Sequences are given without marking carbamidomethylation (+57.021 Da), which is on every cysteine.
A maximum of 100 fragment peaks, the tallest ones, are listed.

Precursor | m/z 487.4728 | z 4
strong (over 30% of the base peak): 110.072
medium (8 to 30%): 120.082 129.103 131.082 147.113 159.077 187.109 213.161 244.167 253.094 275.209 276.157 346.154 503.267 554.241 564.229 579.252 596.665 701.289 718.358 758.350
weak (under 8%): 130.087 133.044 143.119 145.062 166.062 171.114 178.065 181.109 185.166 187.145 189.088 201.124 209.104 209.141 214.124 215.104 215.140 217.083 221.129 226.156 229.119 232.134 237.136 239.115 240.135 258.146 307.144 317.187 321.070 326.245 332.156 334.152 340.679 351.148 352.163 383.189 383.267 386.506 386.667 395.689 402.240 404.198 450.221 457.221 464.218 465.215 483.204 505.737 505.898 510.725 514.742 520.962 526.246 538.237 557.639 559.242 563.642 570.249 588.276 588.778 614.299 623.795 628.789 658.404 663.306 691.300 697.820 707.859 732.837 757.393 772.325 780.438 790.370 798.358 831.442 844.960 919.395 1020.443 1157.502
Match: HDVMAHVHTFAHCCPK
Confidence in the match: 99%
Also possible: none found
Elemental formula: C83H123N27O22S3; Calculated mass: 1945.8498 Da; Mass error: +6.3 ppm; Intensity explained: 60%; Cleavages seen: 14 of 15; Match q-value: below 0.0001; Protein: Adenylosuccinate lyase (ADSL, A3KN12); Location: 92-107; Species: Bos taurus; Order not fixed by the main ion series: H1-D2
Interpreted peaks: y1 147.113 | y2 244.167 | y3 404.198 | y4 564.229 | y5 701.289 | y5++ 351.148 | y6 772.325 | y6++ 386.667 | y7 919.395 | y8 1020.443 | y8++ 510.725 | y9 1157.502 | y9++ 579.252 | y9+++ 386.506 | y10++ 628.789 | y11+++ 465.215 | y12++ 732.837 | y13++ 798.358 | b2 253.094 | b3 352.163 | b4 483.204 | b5 554.241 | b6 691.300 | b6++ 346.154 | b7 790.370 | b7++ 395.689 | b8++ 464.218 | b9++ 514.742 | b10++ 588.276 | b11++ 623.795 | y1-H2O 129.103 | y1-NH3 130.087 | y2-H2O 226.156 | y9-H2O++ 570.249 | b3-H2O 334.152 | b9-H2O++ 505.737 | a5 526.246 | a6 663.306 | internal-AH-CO 181.109 | internal-DV-CO 187.109 | internal-AH 209.104 | internal-HV-CO 209.141 | internal-DV 215.104 | internal-HV 237.136 | internal-HT 239.115 | internal-CC 321.070 | internal-HTFA 457.221 | immonium H 110.072 | immonium F 120.082 | immonium C(cam) 133.044 | b10++ iso1 588.778

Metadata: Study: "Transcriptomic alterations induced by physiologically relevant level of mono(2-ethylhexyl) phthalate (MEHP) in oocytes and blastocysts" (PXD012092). The specimen is from Bos taurus. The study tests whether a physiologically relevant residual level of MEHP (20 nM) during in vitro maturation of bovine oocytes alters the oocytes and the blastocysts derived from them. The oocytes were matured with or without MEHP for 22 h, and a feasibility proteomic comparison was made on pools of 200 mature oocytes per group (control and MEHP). Sample details: material: in vitro matured oocytes (pool of 200). The protein sample was treated with trypsin for digestion. Source instrument: Q Exactive.